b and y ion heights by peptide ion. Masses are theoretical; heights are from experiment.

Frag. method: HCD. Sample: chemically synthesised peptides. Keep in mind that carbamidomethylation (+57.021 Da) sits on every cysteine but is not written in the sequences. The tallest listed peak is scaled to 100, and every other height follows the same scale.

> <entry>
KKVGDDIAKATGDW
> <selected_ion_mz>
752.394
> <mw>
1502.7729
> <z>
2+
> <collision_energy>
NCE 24
m/z (Th)  Abundance %  assignment
205.097  8.0  y1
257.197  20.0  b2
320.124  6.0  y2
356.266  13.0  b3
377.146  4.0  y3
413.287  3.0  b4
478.193  10.0  y4
478.282  2.0  b9 2+
513.801  3.0  b10 2+
528.314  13.0  b5
549.230  10.0  y5
564.325  15.0  b11 2+
592.835  10.0  b12 2+
643.341  13.0  b6
650.349  100.0  b13 2+
677.325  10.0  y6
688.346  47.0  y13 2+
748.362  12.0  y7
756.425  8.0  b7
827.462  10.0  b8
861.446  10.0  y8
955.557  12.0  b9
976.473  9.0  y9
1026.594  8.0  b10
1091.500  2.0  y10
1127.642  3.0  b11
1148.522  13.0  y11
1184.663  1.0  b12
1247.590  18.0  y12
1375.685  1.0  y13
END

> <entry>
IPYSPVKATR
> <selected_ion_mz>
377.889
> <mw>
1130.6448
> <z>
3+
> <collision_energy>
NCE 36
m/z (Th)  Abundance %  assignment
175.119  32.0  y1
211.144  3.0  b2
238.153  6.0  y4 2+
276.167  13.0  y2
287.687  4.0  y5 2+
336.214  57.0  y6 2+
347.204  69.0  y3
379.730  27.0  y7 2+
461.261  5.0  y8 2+
475.299  92.0  y4
509.788  3.0  y9 2+
574.367  37.0  y5
671.420  100.0  y6
758.452  74.0  y7
921.515  32.0  y8
END

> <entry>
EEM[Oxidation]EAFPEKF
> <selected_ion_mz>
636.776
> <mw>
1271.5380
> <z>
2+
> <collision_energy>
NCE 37
m/z (Th)  Abundance %  assignment
166.086  15.9  y1
294.181  96.3  y2
406.128  9.8  b3
423.224  15.9  y3
520.277  100.0  y4
535.170  3.7  b4
606.208  3.7  b5
667.345  23.2  y5
738.382  6.1  y6
867.425  7.3  y7
1014.460  2.4  y8
END

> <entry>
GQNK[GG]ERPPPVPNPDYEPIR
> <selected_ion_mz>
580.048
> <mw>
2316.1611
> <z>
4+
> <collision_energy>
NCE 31
m/z (Th)  Abundance %  assignment
175.119  9.0  y1
186.087  15.0  b2
193.132  3.0  y3 2+
288.203  2.0  y2
300.130  2.0  b3
308.826  4.0  b7 3+
339.184  2.0  y5 2+
341.177  6.0  b8 3+
373.528  2.0  b9 3+
385.256  50.0  y3
414.210  1.0  b6 2+
445.224  59.0  y7 2+
462.736  5.0  b7 2+
511.262  16.0  b8 2+
514.298  19.0  y4
542.268  8.0  b4
550.772  8.0  y9 2+
559.789  18.0  b9 2+
600.306  3.0  y10 2+
609.323  100.0  b10 2+
657.849  12.0  b11 2+
671.311  2.0  b5
677.362  65.0  y5
697.359  2.0  y12 2+
714.871  33.0  b12 2+
792.389  31.0  y6
820.911  6.0  b14 2+
827.412  23.0  b6
888.457  2.0  y15 2+
889.441  62.0  y7
902.442  2.0  b15 2+
924.465  1.0  b7
1003.484  5.0  y8
1100.537  2.0  y9
1217.639  14.0  b10
END

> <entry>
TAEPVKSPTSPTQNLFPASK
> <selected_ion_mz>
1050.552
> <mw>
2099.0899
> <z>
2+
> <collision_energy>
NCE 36
m/z (Th)  Abundance %  assignment
147.113  6.0  y1
173.092  39.0  b2
234.145  35.0  y2
302.135  20.0  b3
305.182  13.0  y3
399.187  12.0  b4
402.235  100.0  y4
498.256  10.0  b5
549.303  23.0  y5
626.351  3.0  b6
662.387  4.0  y6
713.383  14.0  b7
719.862  3.0  b14 2+
776.430  7.0  y7
801.928  2.0  y15 2+
810.436  2.0  b8
899.989  2.0  y17 2+
911.483  3.0  b9
998.515  7.0  b10
1005.536  2.0  y9
1102.589  9.0  y10
1290.669  3.0  y12
1387.722  12.0  y13
1438.717  2.0  b14
1474.754  6.0  y14
1602.849  2.0  y15
END

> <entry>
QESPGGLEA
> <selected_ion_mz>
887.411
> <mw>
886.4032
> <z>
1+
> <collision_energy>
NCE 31
m/z (Th)  Abundance %  assignment
219.098  5.0  y2
258.108  11.0  b2
332.182  3.0  y3
345.140  11.0  b3
389.203  3.0  y4
446.225  2.0  y5
499.215  2.0  b5
543.277  100.0  y6
556.236  3.0  b6
630.309  23.0  y7
669.320  6.0  b7
798.363  5.0  b8
END

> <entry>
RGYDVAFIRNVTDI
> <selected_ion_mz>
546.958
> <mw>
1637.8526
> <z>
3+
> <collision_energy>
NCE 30
m/z (Th)  Abundance %  assignment
132.102  22.0  y1
247.129  22.0  y2
296.148  1.0  b5 2+
331.666  1.0  b6 2+
348.177  3.0  y3
492.220  25.0  b4
539.793  7.0  b9 2+
591.289  20.0  b5
596.815  15.0  b10 2+
646.349  20.0  b11 2+
662.326  19.0  b6
696.873  37.0  b12 2+
717.389  6.0  y6
754.386  100.0  b13 2+
809.394  7.0  b7
830.473  6.0  y7
977.541  8.0  y8
1048.579  1.0  y9
END

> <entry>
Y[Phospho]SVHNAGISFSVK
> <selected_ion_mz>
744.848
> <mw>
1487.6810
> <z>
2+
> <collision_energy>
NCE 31
m/z (Th)  Abundance %  assignment
147.113  79.0  y1
246.181  22.0  y2
331.069  6.0  b2
333.213  23.0  y3
480.282  7.0  y4
505.211  10.0  b9 2+
530.283  100.0  y10 2+
567.196  35.0  b4
567.314  35.0  y5
579.817  10.0  y11 2+
623.333  7.0  y12 2+
681.239  30.0  b5
737.419  27.0  y7
752.276  24.0  b6
808.456  33.0  y8
809.298  8.0  b7
922.499  36.0  y9
1009.414  7.0  b9
1059.558  31.0  y10
END

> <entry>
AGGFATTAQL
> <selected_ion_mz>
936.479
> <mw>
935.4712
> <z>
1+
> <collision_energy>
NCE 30
m/z (Th)  Abundance %  assignment
186.087  13.0  b3
260.160  50.6  y2
333.156  77.9  b4
404.193  100.0  b5
432.245  15.6  y4
505.241  31.2  b6
533.293  13.0  y5
606.288  20.8  b7
677.325  26.0  b8
END

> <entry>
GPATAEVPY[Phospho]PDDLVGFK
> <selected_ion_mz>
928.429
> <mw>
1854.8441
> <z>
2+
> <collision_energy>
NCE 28
m/z (Th)  Abundance %  assignment
155.081  5.0  b2
226.119  7.0  b3
327.166  7.0  b4
351.203  6.0  y3
398.203  5.0  b5
450.271  1.0  y4
527.246  10.0  b6
563.355  7.0  y5
615.776  19.0  y10 2+
626.314  22.0  b7
665.310  5.0  y11 2+
678.382  8.0  y6
890.462  13.0  y8
1230.544  100.0  y10
1329.613  18.0  y11
1458.655  2.0  y12
1529.692  5.0  y13
END

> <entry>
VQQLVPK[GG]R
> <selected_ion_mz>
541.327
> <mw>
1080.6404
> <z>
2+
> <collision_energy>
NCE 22
m/z (Th)  Abundance %  assignment
175.119  3.0  y1
228.134  49.0  b2
356.193  23.0  b3
427.764  18.0  y6 2+
469.277  23.0  b4
491.793  11.0  y7 2+
514.310  100.0  y3
568.345  41.0  b5
613.378  30.0  y4
665.398  9.0  b6
726.462  34.0  y5
854.521  80.0  y6
907.536  2.0  b7
END

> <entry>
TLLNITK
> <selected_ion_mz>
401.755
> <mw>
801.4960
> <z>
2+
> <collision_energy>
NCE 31
m/z (Th)  Abundance %  assignment
147.113  13.0  y1
215.139  35.0  b2
248.160  49.0  y2
361.245  21.0  y3
442.266  11.0  b4
475.287  27.0  y4
588.372  100.0  y5
701.456  13.0  y6
END

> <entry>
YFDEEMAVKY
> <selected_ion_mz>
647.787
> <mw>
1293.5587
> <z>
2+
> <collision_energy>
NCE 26
m/z (Th)  Abundance %  assignment
182.081  10.0  y1
310.176  54.0  y2
311.139  37.0  b2
409.245  10.0  y3
426.166  14.0  b3
480.282  11.0  y4
555.209  5.0  b4
557.250  2.0  b9 2+
566.255  5.0  y9 2+
611.322  11.0  y5
684.251  5.0  b5
740.365  11.0  y6
815.292  4.0  b6
869.407  15.0  y7
886.329  11.0  b7
984.434  100.0  y8
1113.492  2.0  b9
1131.503  25.0  y9
END